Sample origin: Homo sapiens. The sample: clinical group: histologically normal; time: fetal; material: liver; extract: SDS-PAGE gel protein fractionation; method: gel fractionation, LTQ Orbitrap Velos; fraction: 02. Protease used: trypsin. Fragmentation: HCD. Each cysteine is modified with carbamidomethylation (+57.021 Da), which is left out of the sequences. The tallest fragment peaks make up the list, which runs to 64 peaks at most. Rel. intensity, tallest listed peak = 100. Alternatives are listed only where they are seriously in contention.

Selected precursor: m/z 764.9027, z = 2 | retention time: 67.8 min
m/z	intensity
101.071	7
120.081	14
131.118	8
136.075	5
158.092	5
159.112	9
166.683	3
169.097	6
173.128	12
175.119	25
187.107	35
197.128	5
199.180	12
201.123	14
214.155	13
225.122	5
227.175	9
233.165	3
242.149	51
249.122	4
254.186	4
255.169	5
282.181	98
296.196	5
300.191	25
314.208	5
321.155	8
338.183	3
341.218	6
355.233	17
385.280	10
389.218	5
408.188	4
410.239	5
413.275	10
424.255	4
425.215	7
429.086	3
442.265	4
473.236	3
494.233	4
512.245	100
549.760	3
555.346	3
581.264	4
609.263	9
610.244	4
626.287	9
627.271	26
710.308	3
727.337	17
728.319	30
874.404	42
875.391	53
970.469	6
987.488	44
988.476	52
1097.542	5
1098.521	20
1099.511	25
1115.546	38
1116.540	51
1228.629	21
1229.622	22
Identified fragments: 101.071 -> imm Q, 120.081 -> imm F, 136.075 -> imm Y, 158.092 -> y_1-NH3, 159.112 -> a_2, 169.097 -> b_2-H2O, 173.128 -> int(SI-CO), 175.119 -> y_1, 187.107 -> b_2, 199.180 -> int(II-CO), 201.123 -> int(SI), 214.155 -> int(IQ-CO), 227.175 -> int(II), 242.149 -> int(IQ), 249.122 -> int(FT), 282.181 -> b_3-H2O, 296.196 -> int(SII-H2O), 300.191 -> b_3, 314.208 -> int(SII), 321.155 -> y_2-NH3, 338.183 -> y_2, 355.233 -> int(IIQ), 385.280 -> a_4, 389.218 -> int(QLF), 408.188 -> y_3-NH3, 413.275 -> b_4, 425.215 -> y_3, 442.265 -> int(SIIQ), 494.233 -> y_4-H2O, 512.245 -> y_4, 549.760 -> y_9-H2O^2, 609.263 -> y_5-H2O, 610.244 -> y_5-NH3, 627.271 -> y_5, 710.308 -> y_6-H2O, 728.319 -> y_6, 875.391 -> y_7, 970.469 -> y_8-H2O, 988.476 -> y_8, 1098.521 -> y_9-H2O, 1099.511 -> y_9-NH3, 1116.540 -> y_9, 1229.622 -> y_10
Leading candidate: VSIIQLFTN[Deamidated]SSYR
Conf.: 0.80
Lower-ranked matches: VSIIQ[Deamidated]LFTNSSYR (prob. 0.15)
The fragments leave the site open.
Organism: Homo sapiens; Precursor neutral mass: 1527.791 Da